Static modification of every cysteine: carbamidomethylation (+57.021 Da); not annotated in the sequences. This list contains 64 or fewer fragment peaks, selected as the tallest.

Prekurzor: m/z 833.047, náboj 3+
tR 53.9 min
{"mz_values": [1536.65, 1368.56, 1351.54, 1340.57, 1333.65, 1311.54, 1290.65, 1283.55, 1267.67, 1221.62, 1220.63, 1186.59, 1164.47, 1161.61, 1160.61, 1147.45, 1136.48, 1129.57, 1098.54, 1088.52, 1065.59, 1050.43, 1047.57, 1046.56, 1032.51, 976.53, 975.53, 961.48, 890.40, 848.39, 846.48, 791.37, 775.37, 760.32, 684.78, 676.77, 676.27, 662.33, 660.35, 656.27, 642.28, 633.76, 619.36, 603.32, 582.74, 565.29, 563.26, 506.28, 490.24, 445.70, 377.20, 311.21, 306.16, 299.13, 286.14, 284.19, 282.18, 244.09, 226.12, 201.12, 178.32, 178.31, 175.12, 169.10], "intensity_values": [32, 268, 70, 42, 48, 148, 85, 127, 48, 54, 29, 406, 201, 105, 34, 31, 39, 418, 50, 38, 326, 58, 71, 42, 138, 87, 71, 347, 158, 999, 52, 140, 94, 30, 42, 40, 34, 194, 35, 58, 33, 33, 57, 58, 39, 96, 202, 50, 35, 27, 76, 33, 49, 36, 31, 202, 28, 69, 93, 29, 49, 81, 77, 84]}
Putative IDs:
#1 FGRELGDDCNFGPALGEVGEAMR (prob. 0.99)
Modified residues: only the fixed ones
Formula: C105H161N31O36S2
Intensity explained: 74%
Bonds covered: 18 of 22
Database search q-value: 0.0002
Protein match: Endophilin-A1 (SH3GL2, Q99962)
Residues: 100-122
Species: Homo sapiens
Precursor neutral mass: 2496.119 Da
Residues whose order the peaks leave open: F1-E4, G19-E20
Marked peaks:
internal-PA 169.10
y1 175.12
internal-GPA 226.12
internal-PAL 282.18
internal-LGD 286.14
y2 306.16
y3 377.20
b8^2 445.70
b4 490.24
y5 563.26
y11^2 565.29
b10^2 582.74
b5 603.32
b11^2 656.27
b6 660.35
y6 662.33
b12-17^2 676.27
b12-17^2 isotope 676.77
b12^2 684.78
b14-17^2 760.32
b7 775.37
y7 791.37
y8 848.39
b8 890.40
y9 961.48
y10 1032.51
b9 1050.43
y11 1129.57
a10 1136.48
b10-17 1147.45
b10 1164.47
y12 1186.59
a11 1283.55
b11 1311.54
y13 1333.65
a12 1340.57
b12-17 1351.54
b12 1368.56
b14 1536.65

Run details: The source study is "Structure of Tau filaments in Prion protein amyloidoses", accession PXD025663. The specimen is from Homo sapiens. Experimental condition: material: frontal cortex; clinical group: Alzheimer disease; extract: sarkosyl-insoluble Tau fraction. Enzyme: trypsin. Precursors were fragmented using HCD; instrument: Orbitrap Fusion Lumos.